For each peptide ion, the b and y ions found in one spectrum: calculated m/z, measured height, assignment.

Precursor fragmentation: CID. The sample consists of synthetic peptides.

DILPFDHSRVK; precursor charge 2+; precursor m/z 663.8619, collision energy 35
229.118   700 b2
342.202   300 b3
371.204   200 y6++
402.282   100 y3
444.738   200 y7++
489.314   500 y4
493.264   9999 y8++
541.275   1100 b9++
549.806   3501 y9++
590.809   500 b10++
606.348   2900 y10++
626.373   4099 y5
701.350   600 b6
741.400   500 y6
838.409   300 b7
888.469   500 y7
985.521   4399 y8
1081.542   200 b9
1098.605   200 y9
1180.611   300 b10

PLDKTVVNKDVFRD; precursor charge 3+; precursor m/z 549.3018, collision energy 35
211.144   600 b2
290.146   200 y2
326.171   700 b3
377.229   200 b7++
390.206   800 y6++
434.250   300 b8++
437.214   1200 y3
447.227   1500 y7++
454.266   800 b4
496.762   700 y8++
498.298   2300 b9++
536.283   2500 y4
555.314   200 b5
596.820   1500 y10++
605.346   800 b11++
651.310   5297 y5
654.382   700 b6
660.867   3000 y11++
678.880   200 b12++
718.381   9999 y12++
753.451   1300 b7
756.930   600 b13++
774.923   3899 y13++
779.405   1300 y6
867.493   900 b8
893.448   700 y7
992.516   300 y8

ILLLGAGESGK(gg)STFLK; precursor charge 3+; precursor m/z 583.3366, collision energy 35
227.175   1500 b2
260.197   100 y2
340.259   1100 b3
407.265   100 y3
419.245   100 y6++
447.756   300 y7++
453.344   600 b4
491.272   400 y8++
508.313   800 y4
510.365   200 b5
555.793   1200 y9++
595.345   200 y5
619.822   600 y11++
638.424   200 b7
648.333   5497 y12++
704.875   2800 y13++
744.906   600 b14++
761.417   9999 y14++
767.466   500 b8
801.448   200 b15++
817.959   900 y15++

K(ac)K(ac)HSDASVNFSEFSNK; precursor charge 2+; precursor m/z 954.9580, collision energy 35
341.218   2099 b2
348.188   1000 y3
478.277   1400 b3
495.256   1600 y4
526.262   500 b9++
536.259   100 y9++
565.309   700 b4
579.775   300 y10++
599.796   500 b10++
615.293   800 y11++
624.299   1300 y5
672.807   200 y12++
680.336   3999 b5
707.833   400 b12++
711.331   4099 y6
751.373   3000 b6
781.368   400 b13++
784.852   6000 y14++
824.884   600 b14++
838.405   600 b7
858.399   2800 y7
869.905   1600 y15++
881.905   1300 b15++
937.474   9999 b8
972.442   3701 y8
1051.517   2500 b9
1071.510   1899 y9
1158.543   3501 y10
1198.585   3701 b10
1229.580   5200 y11
1285.617   1600 b11
1344.607   1999 y12
1414.660   2500 b12
1431.639   5200 y13
1561.728   1899 b13
1568.698   6098 y14
1648.760   400 b14
1738.803   100 y15
1762.803   300 b15

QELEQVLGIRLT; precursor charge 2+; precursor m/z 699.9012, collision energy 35
233.150   300 y2
258.108   700 b2
371.193   900 b3
389.251   9999 y3
500.235   600 b4
502.335   1600 y4
514.809   100 y9++
559.356   8700 y5
571.351   200 y10++
583.830   3501 b10++
628.294   500 b5
635.872   500 y11++
640.372   4099 b11++
672.440   8998 y6
727.362   1000 b6
771.509   1100 y7
840.446   2300 b7
897.468   900 b8
899.567   1200 y8
1010.552   5297 b9
1028.610   900 y9
1141.694   700 y10
1166.653   900 b10

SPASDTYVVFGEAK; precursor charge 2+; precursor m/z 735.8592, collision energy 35
218.150   645 y2
256.129   2097 b3
343.161   1290 b4
347.193   645 y3
375.213   2097 y7++
404.214   5000 y4
456.745   484 y8++
458.188   3547 b5
507.269   645 y9++
551.282   9999 y5
559.236   4033 b6
564.782   806 y10++
608.298   645 y11++
643.817   1129 y12++
650.351   9355 y6
692.343   5644 y13++
722.299   1936 b7
749.419   8388 y7
821.368   3547 b8
912.483   9193 y8
920.436   3225 b9
1013.530   7743 y9
1067.504   2097 b10
1124.526   968 b11
1128.557   7255 y10
1215.589   7743 y11
1253.568   1774 b12
1286.626   4033 y12
1324.606   1936 b13

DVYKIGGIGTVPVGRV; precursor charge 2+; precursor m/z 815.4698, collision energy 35
331.209   300 y3
378.166   400 b3
506.261   500 b4
527.330   4399 y5
619.345   2500 b5
626.398   1999 y6
676.366   600 b6
708.422   2199 y14++
727.446   800 y7
733.388   200 b7
756.930   900 b15++
757.956   1600 y15++
784.468   3701 y8
846.472   700 b8
897.552   800 y9
903.493   200 b9
954.573   1899 y10
1004.541   200 b10
1011.595   9999 y11
1103.609   1400 b11
1124.679   4699 y12
1252.774   400 y13
1299.731   300 b13

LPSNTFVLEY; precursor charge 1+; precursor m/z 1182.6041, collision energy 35
412.219   312 b4
424.208   104 y3
513.267   1771 b5
523.276   312 y4
660.335   2605 b6
670.345   417 y5
759.404   8437 b7
771.392   417 y6
872.488   5209 b8
885.435   417 y7
972.467   104 y8
1001.530   9999 b9
1069.520   1250 y9